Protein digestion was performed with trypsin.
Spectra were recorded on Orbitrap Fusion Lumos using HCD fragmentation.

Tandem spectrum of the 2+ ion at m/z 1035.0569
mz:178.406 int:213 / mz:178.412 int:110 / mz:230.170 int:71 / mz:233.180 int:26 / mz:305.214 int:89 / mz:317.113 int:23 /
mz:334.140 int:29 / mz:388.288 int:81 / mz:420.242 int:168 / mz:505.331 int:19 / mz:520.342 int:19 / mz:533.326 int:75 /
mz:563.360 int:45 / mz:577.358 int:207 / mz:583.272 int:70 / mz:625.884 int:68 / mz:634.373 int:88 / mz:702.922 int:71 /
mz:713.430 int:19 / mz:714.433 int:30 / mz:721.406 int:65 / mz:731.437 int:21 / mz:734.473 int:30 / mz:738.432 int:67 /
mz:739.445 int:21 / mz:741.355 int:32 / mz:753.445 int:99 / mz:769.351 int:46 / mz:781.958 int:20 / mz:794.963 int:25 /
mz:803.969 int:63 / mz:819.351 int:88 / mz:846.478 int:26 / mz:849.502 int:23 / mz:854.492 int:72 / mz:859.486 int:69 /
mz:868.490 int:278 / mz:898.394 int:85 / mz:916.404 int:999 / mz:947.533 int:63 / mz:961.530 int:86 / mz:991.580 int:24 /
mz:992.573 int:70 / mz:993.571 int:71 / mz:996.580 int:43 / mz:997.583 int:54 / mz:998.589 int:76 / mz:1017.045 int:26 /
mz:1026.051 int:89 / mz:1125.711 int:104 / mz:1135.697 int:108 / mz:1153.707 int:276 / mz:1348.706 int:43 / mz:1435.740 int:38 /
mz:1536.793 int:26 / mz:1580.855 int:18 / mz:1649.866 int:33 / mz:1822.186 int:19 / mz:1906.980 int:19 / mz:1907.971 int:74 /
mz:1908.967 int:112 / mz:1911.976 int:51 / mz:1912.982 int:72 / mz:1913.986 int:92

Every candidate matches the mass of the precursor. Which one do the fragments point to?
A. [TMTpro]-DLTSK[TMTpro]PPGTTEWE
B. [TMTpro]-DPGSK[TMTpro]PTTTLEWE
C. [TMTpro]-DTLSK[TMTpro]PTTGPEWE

[TMTpro]-DLTSK[TMTpro]PPGTTEWE, candidate A. Ion matches (b and y): 18 for A, 6 for B and 14 for C.

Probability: 99%
Ion assignments: 305.214 = cleaved tag | 334.140 = y2 | 420.242 = b1 | 505.331 = a2 | 520.342 = int. SK[TMTpro] | 533.326 = b2 | 583.272 = int. PPGTTE | 625.884 = b6^2 | 634.373 = b3 | 702.922 = b8^2 | 721.406 = b4 | 734.473 = int. LTSK[TMTpro] | 753.445 = b9^2 | 794.963 = b10-H2O^2 | 803.969 = b10^2 | 819.351 = y7 | 859.486 = b11-H2O^2 | 868.490 = b11^2 | 898.394 = y8-H2O | 916.404 = y8 | 961.530 = b12^2 | 1026.051 = prec-H2O^2 | 1125.711 = a5 | 1135.697 = b5-H2O | 1153.707 = b5 | 1348.706 = y9 | 1435.740 = y10 | 1536.793 = y11 | 1649.866 = y12